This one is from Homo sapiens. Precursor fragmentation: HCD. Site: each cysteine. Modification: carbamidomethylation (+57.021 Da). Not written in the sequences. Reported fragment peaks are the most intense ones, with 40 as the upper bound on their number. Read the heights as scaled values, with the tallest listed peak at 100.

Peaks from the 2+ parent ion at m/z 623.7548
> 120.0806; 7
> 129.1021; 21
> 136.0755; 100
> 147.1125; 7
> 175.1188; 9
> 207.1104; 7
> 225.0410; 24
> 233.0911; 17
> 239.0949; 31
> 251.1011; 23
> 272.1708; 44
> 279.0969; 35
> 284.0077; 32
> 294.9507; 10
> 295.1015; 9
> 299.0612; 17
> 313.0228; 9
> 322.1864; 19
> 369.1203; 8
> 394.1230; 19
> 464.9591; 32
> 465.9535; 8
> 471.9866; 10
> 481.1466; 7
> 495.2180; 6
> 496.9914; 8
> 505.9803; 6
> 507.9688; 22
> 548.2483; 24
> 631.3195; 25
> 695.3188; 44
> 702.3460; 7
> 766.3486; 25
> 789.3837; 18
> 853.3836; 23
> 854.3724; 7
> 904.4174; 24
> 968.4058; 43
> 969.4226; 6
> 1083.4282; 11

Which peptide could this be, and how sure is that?
YDDSAFM[+15.9949]EPR
Reliability: 99%

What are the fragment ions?
175.1188 y1; 272.1708 y2; 548.2483 y4; 695.3188 y5; 766.3486 y6; 853.3836 y7; 968.4058 y8; 1083.4282 y9; 279.0969 b2; 394.1230 b3; 631.3195 y5-CH4SO; 789.3837 y7-CH4SO; 904.4174 y8-CH4SO; 251.1011 a2; 120.0806 F immonium; 136.0755 Y immonium

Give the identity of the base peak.
You are looking at Y immonium at m/z 136.0755, which corresponds to the immonium ion of tyrosine.

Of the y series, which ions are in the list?
y1, y2, y4, y5, y6, y7, y8 and y9.

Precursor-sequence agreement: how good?
Calculation gives m/z 623.7559, hence an error of -1.7 ppm.